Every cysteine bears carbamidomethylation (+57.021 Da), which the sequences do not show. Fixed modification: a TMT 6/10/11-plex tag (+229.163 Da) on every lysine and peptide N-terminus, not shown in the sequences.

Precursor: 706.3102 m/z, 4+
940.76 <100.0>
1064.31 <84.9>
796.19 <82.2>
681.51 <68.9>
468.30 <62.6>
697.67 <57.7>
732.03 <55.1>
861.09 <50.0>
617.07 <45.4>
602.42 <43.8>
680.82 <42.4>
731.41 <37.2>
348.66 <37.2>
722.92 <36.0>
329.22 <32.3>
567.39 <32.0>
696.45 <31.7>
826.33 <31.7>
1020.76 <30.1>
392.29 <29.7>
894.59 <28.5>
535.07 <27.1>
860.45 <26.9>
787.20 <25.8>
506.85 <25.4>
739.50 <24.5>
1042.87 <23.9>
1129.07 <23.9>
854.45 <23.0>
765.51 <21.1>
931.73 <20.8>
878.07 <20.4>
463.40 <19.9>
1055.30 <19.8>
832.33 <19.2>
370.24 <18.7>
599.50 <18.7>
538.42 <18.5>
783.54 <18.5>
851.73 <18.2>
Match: THVESCCEETYETLDHGSEPGR
Match confidence: high
Modified residues: only the fixed ones
Elemental formula: C112[13C]4H177N32[15N]O45S2
Monoisotopic mass: 2821.2122 Da
Precursor error: -0.2 ppm
Cleavages seen: 15 of 21
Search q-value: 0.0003
From protein: Protein PRR14L (PRR14L, Q5THK1)
Position in protein: 70-91
Precursor neutral mass: 2821.212 Da
Order not shown by the fragments: T1-H2, T13-L14, G17-E19, P20-R22
Annotated peaks: 329.22 is y3 | 348.66 is b4++ | 370.24 is y7++ | 392.29 is b5++ | 468.30 is b2 | 535.07 is y10++ | 567.39 is b3 | 599.50 is y11++ | 602.42 is y6 | 617.07 is b8++ | 680.82 is y12++ | 696.45 is b4 | 731.41 is y13++ | 739.50 is y7 | 765.51 is b5-H2O | 783.54 is b5 | 796.19 is y14++ | 832.33 is b19+++ | 854.45 is y8 | 860.45 is y15++ | 878.07 is b12++ | 940.76 is y16++ | 1020.76 is y17++ | 1042.87 is b15++ | 1064.31 is y18++

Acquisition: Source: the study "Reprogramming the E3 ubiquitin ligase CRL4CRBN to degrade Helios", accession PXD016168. organism=Homo sapiens. Recorded for this sample: run type: fraction series; strain: Jurkat; material: cells; health: T-cell acute lymphoblastic leukemia cell line; time: 4 hours; tmt channels: vehicle (DMSO) x3, ALV1 1 µM, ALV2 1 µM; fraction: 13. Peptides were generated by digestion with trypsin. Acquisition: CID on Orbitrap Fusion Lumos. Fragments were measured at unit resolution, so match them within 0.5 m/z.